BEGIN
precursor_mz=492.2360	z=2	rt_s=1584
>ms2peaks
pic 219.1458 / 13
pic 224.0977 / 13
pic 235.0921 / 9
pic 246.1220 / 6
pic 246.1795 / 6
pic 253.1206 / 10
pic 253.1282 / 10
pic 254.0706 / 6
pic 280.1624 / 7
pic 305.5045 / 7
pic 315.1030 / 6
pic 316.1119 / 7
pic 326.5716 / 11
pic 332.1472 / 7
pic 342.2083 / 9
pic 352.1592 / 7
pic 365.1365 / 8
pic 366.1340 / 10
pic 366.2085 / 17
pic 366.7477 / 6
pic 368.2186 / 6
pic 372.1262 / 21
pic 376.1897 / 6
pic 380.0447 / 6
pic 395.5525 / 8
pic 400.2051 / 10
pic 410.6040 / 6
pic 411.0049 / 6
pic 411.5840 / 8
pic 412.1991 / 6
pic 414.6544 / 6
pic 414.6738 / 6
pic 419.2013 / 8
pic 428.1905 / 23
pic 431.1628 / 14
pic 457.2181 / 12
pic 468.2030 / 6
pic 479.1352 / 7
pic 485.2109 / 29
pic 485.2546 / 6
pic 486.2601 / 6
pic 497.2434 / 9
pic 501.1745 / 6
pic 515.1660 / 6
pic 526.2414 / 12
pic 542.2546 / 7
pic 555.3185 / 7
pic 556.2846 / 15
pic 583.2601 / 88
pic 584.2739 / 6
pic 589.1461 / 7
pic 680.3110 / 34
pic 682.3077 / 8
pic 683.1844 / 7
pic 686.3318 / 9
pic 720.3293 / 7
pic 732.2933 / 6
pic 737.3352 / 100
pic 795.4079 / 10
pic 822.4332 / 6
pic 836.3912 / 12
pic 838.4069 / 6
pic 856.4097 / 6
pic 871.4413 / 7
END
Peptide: FVGPGC(cam)LPH 99%
Molecular formula: C45H66N12O11S; Monoisotopic mass: 982.4695 Da; Explained intensity: 41%; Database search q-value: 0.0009; Measured neutral mass: 982.457 Da; Peptide ends: one end was not made by the enzyme
Fragment matches: {"a2": 219.1458, "y2": 253.1282, "y3": 366.2085, "int(PGC(cam)L)": 428.1905, "y4": 526.2414, "y5": 583.2601, "y6": 680.3110, "y7": 737.3352, "y8": 836.3912}

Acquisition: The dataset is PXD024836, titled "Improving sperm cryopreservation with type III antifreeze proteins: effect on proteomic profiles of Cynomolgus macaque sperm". The sample: organism: Macaca fascicularis; material: sperm. Enzyme: trypsin. Run on timsTOF Pro.